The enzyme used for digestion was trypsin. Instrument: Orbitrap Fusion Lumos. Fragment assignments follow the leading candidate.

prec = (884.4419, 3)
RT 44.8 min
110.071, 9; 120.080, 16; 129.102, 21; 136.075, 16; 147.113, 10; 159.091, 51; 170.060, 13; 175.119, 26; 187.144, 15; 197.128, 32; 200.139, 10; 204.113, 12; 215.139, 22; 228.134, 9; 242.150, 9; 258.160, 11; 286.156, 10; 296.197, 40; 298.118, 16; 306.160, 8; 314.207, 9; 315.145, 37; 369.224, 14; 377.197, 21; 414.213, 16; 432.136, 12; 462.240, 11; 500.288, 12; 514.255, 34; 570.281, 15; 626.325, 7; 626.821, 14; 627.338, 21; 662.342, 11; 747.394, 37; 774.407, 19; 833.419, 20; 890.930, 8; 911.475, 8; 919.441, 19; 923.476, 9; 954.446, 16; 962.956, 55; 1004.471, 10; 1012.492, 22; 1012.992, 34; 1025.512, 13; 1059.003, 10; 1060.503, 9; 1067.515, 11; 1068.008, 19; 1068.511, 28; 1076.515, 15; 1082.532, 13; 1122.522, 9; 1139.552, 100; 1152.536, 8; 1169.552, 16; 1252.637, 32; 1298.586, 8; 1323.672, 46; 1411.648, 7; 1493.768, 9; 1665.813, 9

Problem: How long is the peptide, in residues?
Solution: Number of residues: 25.

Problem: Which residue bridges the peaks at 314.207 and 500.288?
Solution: The gap equals 186.081 and corresponds to tryptophan (W), which has a residue mass of 186.079.

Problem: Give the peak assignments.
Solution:
  110.071 imm H
  120.080 imm F
  159.091 imm W
  175.119 y1+
  187.144 a2+
  197.128 b2-H2O+
  200.139 QV-CO internal
  215.139 b2+
  228.134 QV internal
  242.150 GLA internal
  258.160 VW-CO internal
  286.156 VW internal
  296.197 b3-H2O+
  306.160 y2+
  314.207 b3+
  315.145 WQ internal
  377.197 y3+
  414.213 VWQ internal
  500.288 b4+
  514.255 y4+
  570.281 y10++
  626.821 y11++
  627.338 y5+
  662.342 y12++
  747.394 y14++
  774.407 y6+
  833.419 y16++
  890.930 y17++
  911.475 y7+
  919.441 y18++
  954.446 y19-NH3++
  962.956 y19++
  1004.471 b20-NH3++
  1012.492 y20++
  1012.992 b20++
  1025.512 y8+
  1067.515 y21-H2O++
  1068.008 y21-NH3++
  1068.511 y21-NH3++ isotope
  1076.515 y21++
  1082.532 y9+
  1122.522 y10-NH3+
  1139.552 y10+
  1169.552 y22++
  1252.637 y11+
  1323.672 y12+
  1493.768 y14+
  1665.813 y16+

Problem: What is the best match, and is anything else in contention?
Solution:
#1 LTVWQVSGDGDGLAIGGNHFIHAMR 0.99